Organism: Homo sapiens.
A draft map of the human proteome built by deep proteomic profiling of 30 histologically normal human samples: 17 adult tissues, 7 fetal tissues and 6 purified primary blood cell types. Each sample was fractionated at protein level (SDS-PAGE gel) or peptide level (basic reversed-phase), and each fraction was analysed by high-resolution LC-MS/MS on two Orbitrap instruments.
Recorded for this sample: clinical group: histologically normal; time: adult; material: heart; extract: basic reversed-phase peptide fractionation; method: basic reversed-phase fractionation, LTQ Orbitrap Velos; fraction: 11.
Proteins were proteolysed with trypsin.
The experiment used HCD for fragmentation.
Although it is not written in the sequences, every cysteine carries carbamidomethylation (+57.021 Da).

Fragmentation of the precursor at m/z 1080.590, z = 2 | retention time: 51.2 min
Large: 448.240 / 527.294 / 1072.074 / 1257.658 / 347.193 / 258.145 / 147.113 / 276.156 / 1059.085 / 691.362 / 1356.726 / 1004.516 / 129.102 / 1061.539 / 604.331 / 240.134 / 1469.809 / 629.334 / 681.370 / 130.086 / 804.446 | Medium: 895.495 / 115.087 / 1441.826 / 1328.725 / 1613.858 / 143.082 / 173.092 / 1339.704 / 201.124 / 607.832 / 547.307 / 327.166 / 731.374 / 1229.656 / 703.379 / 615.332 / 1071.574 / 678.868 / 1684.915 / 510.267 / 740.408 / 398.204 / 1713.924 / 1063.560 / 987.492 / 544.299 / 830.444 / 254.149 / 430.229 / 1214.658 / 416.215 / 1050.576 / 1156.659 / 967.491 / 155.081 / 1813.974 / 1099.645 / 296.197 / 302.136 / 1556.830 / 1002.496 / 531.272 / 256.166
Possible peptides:
1) [Carbamyl]-VLDRPGPPEGPVVISGVTAEK 99%
Molecular formula: C95H158N26O31
Intensity explained: 82%
Bond coverage: 16 of 20
Taxon: Homo sapiens
Precursor neutral mass: 2159.165 Da
Residues the ladder does not order: P5-G6, P7-E9, P11-V12
Peaks accounted for: a1+ 115.087, y1-H2O+ 129.102, y1-NH3+ 130.086, b1+ 143.082, y1+ 147.113, internal-PG 155.081, internal-TA 173.092, internal-IS 201.124, internal-GPV 254.149, b2+ 256.166, y2-H2O+ 258.145, y2+ 276.156, internal-PVV 296.197, internal-TAE 302.136, y3+ 347.193, y4-H2O+ 430.229, y4+ 448.240, b4-NH3+ 510.267, b4+ 527.294, b10++ 531.272, y5+ 547.307, y6+ 604.331, b12++ 629.334, b13++ 678.868, b6+ 681.370, y7+ 691.362, y15++ 740.408, y8+ 804.446, y18++ 895.495, b9-NH3+ 987.492, b9+ 1004.516, b10+ 1061.539, prec-H2O++ 1071.574, prec-NH3++ 1072.074, y11+ 1099.645, y12+ 1156.659, a12+ 1229.656, b12+ 1257.658, a13+ 1328.725, b13-NH3+ 1339.704, b13+ 1356.726, b14+ 1469.809, b15+ 1556.830, b16+ 1613.858, b18+ 1813.974